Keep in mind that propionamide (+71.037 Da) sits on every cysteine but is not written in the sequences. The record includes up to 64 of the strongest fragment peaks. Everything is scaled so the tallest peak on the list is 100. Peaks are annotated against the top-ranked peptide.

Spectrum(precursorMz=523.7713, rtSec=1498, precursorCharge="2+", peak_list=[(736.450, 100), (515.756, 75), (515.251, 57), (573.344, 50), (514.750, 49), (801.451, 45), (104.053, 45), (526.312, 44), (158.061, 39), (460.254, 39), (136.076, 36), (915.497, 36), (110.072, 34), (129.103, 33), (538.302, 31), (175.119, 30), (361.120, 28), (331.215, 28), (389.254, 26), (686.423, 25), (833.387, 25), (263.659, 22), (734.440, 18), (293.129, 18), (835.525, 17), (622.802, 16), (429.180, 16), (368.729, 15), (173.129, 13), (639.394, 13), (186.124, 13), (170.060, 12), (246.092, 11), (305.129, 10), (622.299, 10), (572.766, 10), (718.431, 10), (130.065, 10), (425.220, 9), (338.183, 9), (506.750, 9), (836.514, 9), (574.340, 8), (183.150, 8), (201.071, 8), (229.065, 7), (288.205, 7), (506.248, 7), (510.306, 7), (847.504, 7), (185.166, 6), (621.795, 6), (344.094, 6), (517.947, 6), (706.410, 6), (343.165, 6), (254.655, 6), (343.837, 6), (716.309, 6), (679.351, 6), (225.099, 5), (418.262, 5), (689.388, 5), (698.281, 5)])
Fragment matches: y1 175.119; y3 331.215; y4 460.254; y5 573.344; y6 686.423; y7 801.451; y8 915.497; b2 246.092; b3 361.120; b2-NH3 229.065; b3-NH3 344.094; int NDL 343.165; immonium M 104.053
Candidates, best first: {"MNDLIEGVR": "very high, 99%"}
Molecular formula: C43H75N13O15S; Intensity explained: 28%; Backbone bonds with an ion: 7 of 8; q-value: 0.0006; Order taken from the database: G7-V8

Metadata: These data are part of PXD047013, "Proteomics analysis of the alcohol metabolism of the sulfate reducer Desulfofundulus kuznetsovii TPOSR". The material is from Desulfofundulus sp. TPOSR. Conditions of this sample: strain: TPOSR (DSM 110707); genome: GCF_011393055.1; material: cells; treatment: lactate (20 mM) as electron donor; time: mid-exponential phase. The proteins were cleaved with trypsin. Fragmentation: HCD; instrument: Orbitrap Exploris 480.